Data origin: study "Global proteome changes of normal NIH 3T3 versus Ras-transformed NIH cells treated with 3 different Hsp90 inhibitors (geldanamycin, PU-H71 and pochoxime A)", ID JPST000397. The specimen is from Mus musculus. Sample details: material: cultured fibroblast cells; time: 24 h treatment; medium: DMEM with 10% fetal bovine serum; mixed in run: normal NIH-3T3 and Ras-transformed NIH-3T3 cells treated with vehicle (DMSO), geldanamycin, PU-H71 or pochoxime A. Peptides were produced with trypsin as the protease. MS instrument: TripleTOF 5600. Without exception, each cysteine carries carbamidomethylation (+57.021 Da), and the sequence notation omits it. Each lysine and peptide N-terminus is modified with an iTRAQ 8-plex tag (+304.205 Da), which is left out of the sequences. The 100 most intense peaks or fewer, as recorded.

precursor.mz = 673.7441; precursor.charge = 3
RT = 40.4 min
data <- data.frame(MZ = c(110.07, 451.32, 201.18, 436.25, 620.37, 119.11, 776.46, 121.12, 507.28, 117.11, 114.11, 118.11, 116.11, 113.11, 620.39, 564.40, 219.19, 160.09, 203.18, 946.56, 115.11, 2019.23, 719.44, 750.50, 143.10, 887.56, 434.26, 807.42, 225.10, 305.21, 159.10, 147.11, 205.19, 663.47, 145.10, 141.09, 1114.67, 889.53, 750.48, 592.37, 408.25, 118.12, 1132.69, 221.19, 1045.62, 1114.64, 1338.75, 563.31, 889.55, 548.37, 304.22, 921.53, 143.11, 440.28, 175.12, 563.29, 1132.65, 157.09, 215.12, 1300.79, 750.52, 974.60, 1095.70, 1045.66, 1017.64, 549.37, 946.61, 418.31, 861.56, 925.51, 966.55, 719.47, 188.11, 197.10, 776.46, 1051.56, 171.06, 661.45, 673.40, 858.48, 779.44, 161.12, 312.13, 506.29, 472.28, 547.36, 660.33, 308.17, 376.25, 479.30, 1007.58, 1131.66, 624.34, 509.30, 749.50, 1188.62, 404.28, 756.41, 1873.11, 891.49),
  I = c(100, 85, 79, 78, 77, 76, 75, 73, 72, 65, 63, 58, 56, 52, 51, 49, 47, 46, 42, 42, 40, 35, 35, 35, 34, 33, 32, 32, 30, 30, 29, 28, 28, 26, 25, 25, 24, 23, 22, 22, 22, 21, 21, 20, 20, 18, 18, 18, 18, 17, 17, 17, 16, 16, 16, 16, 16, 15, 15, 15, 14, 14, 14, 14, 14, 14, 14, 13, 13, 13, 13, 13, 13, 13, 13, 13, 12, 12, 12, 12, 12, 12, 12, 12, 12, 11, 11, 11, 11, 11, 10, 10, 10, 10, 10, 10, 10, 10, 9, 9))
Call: MALVGLGVSHSVLK [99%]
Precursor mass error: -3.3 ppm | Intensity explained: 51% | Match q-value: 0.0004 | Protein: Cytochrome b-c1 complex subunit 2, mitochondrial (Uqcrc2, Q9DB77) | Protein positions: 218-231 | Protein's organism: Mus musculus | Observed mass: 2018.210 Da
Explained peaks: 110.07 imm(H), 451.32 y1+, 436.25 b1+, 620.37 b3+, 119.11 tag reporter, 121.12 tag reporter, 507.28 b2+, 117.11 tag reporter, 114.11 tag reporter, 118.11 tag reporter, 116.11 tag reporter, 113.11 tag reporter, 564.40 y2+, 946.56 b7+, 115.11 tag reporter, 2019.23 precursor+, 719.44 b4+, 750.50 y4+, 887.56 y5+, 663.47 y3+, 1114.67 b9-H2O+, 592.37 a3+, 408.25 a1+, 118.12 tag reporter, 1045.62 b8+, 1338.75 b11-H2O+, 889.55 b6+, 1132.65 b9+, 1300.79 y10+, 974.60 y6+, 1017.64 a8+, 861.56 a6+, 776.46 b5+, 479.30 a2+